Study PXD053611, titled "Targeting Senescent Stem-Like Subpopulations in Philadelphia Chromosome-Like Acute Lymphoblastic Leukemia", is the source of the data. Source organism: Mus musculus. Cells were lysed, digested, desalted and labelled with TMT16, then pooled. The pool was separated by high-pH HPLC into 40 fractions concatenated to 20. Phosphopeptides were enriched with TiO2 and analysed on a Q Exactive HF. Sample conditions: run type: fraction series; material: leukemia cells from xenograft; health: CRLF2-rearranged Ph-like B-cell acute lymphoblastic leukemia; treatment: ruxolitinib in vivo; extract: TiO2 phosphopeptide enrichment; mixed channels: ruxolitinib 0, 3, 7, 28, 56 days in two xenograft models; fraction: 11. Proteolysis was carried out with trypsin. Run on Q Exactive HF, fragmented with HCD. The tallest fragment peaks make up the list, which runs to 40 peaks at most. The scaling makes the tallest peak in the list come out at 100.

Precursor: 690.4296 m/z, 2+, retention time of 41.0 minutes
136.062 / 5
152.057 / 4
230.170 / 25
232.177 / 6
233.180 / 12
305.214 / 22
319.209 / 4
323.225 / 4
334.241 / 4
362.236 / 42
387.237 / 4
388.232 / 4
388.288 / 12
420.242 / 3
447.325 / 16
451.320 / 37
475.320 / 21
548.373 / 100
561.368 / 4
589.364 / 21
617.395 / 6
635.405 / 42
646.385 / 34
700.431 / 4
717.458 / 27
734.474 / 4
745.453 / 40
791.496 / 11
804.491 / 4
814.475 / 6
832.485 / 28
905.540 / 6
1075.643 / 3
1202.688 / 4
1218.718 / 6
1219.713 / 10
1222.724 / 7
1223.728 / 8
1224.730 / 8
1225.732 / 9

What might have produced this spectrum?
(tmtpro)-GINGVSPK(tmtpro) [99%]

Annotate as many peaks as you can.
451.320 is y1, 548.373 is y2, 635.405 is y3, 734.474 is y4, 791.496 is y5, 905.540 is y6, 362.236 is b1, 475.320 is b2, 589.364 is b3, 646.385 is b4, 745.453 is b5, 832.485 is b6, 617.395 is y3-H2O, 814.475 is b6-H2O, 334.241 is a1, 447.325 is a2, 561.368 is a3, 717.458 is a5, 804.491 is a6, 305.214 is whole tag

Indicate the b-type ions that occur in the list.
b1, b2, b3, b4, b5 and b6.

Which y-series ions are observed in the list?
y1, y2, y3, y4, y5 and y6.

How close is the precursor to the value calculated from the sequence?
Referenced to the computed m/z of 690.4287, the error is +1.2 ppm.

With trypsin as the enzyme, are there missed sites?
No missed sites.